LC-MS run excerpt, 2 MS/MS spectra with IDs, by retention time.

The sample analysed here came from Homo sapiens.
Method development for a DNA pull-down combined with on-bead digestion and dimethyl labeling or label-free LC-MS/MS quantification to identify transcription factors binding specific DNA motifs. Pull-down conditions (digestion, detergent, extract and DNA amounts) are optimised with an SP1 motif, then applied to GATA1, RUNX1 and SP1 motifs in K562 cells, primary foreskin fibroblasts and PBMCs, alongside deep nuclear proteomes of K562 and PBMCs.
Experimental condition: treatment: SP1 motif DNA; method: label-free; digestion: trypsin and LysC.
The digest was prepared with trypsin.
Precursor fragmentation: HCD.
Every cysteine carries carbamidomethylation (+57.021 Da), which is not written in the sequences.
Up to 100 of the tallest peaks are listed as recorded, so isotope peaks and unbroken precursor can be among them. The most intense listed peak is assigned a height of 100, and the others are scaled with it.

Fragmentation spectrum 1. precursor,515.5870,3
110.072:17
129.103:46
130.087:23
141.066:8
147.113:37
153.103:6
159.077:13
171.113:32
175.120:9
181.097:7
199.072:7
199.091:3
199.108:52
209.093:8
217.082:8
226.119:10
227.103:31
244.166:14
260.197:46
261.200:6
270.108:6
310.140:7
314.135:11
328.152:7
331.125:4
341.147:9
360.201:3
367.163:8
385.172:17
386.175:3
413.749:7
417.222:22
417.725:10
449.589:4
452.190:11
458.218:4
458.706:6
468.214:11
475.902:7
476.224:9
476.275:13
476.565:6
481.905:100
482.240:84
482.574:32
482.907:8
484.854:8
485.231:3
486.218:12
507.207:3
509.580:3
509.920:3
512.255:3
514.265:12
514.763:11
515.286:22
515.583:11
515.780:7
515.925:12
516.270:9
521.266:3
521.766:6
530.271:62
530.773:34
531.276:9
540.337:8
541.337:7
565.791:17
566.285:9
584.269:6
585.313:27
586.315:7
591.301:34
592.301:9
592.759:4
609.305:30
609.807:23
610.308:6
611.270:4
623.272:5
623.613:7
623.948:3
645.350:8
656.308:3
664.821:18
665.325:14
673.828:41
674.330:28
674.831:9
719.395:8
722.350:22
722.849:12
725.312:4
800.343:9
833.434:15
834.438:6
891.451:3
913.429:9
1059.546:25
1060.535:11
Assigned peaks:
ion	m/z
y1 +K	147.113
y2 +L	260.197
y4 +SE	476.275
y5 +D	591.301
y6 +K	719.395
y6++	360.201
y7 +N	833.434
y7++	417.222
y9 +PE	1059.546
y9++	530.271
y10++ +A	565.791
y11++ +S	609.305
y12++ +E	673.828
y13++ +P	722.350
y13+++	481.905
b2 +TP	199.108
b3 +E	328.152
b5 +SA	486.218
y1-H2O	129.103
y1-NH3	130.087
y9-H2O++	521.266
y12-H2O++	664.821
b2-H2O	181.097
b3-H2O	310.140
b5-H2O	468.214
a2	171.113
prec-H2O+++	509.580
int(SA-H2O)	141.066
int(SA)	159.077
int(ES-H2O)	199.072
int(PE-H2O)	209.093
int(ES)	217.082
int(PE)	227.103
int(PES)	314.135
int(PEN)	341.147
int(PESA)	385.172
int(PENKD)	584.269
int(PESAPE)	611.270
y2 iso1	261.200
int(PESA) iso1	386.175
y7++ iso1	417.725
y13+++ iso1	482.240
y13+++ iso2	482.574
y13+++ iso3	482.907
y9++ iso1	530.773
y9++ iso2	531.276
y5 iso1	592.301
y11++ iso1	609.807
y11++ iso2	610.308
y12-H2O++ iso1	665.325
y12++ iso1	674.330
y12++ iso2	674.831
y13++ iso1	722.849
y7 iso1	834.438
Candidates, best first:
1. TPESAPENKDSELK, 99%

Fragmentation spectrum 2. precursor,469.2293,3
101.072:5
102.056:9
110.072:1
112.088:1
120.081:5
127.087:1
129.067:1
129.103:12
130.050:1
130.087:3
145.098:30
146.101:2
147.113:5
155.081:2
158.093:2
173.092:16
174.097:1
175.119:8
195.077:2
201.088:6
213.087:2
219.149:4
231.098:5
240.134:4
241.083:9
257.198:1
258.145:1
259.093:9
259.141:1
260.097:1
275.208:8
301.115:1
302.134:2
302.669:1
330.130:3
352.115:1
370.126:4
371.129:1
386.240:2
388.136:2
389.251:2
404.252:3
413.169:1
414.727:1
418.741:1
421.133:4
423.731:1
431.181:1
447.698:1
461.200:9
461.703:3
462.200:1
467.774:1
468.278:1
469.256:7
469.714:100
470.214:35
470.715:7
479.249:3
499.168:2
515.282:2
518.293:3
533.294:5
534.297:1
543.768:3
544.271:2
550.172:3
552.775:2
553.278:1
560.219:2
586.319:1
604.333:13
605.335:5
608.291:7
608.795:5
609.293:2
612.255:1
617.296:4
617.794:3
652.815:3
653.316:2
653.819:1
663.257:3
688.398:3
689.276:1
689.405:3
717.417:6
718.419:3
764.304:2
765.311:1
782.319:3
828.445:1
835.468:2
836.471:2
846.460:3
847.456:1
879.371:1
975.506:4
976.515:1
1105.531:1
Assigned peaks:
ion	m/z
y1 +K	147.113
y2 +K	275.208
y3 +E	404.252
y4 +E	533.294
y5 +A	604.333
y5++	302.669
y6 +L	717.417
y7 +E	846.460
y7++	423.731
y8 +E	975.506
y9++ +E	552.775
y10++ +E	617.296
y11++ +A	652.815
b2 +TA	173.092
b3 +E	302.134
b4 +E	431.181
b5 +E	560.219
y1-H2O	129.103
y1-NH3	130.087
y2-H2O	257.198
y3-H2O	386.240
y4-H2O	515.282
y4-H2O++	258.145
y5-H2O	586.319
y7-H2O	828.445
y7-H2O++	414.727
y8-H2O++	479.249
y9-H2O++	543.768
y10-H2O++	608.291
b2-H2O	155.081
b4-H2O	413.169
a2	145.098
int(AE)	201.088
int(EE-CO)	231.098
int(EE-H2O)	241.083
int(EE)	259.093
int(AEE)	330.130
int(EEE-H2O)	370.126
int(EEE)	388.136
Imm-E	102.056
a2 iso1	146.101
b2 iso1	174.097
int(EE) iso1	260.097
int(EEE-H2O) iso1	371.129
y4 iso1	534.297
y9-H2O++ iso1	544.271
y9++ iso1	553.278
y5 iso1	605.335
y10-H2O++ iso1	608.795
y10-H2O++ iso2	609.293
y10++ iso1	617.794
y11++ iso1	653.316
y11++ iso2	653.819
y6 iso1	718.419
y7 iso1	847.456
y8 iso1	976.515
Candidates, best first:
1. TAEEEELAEEKK, 99%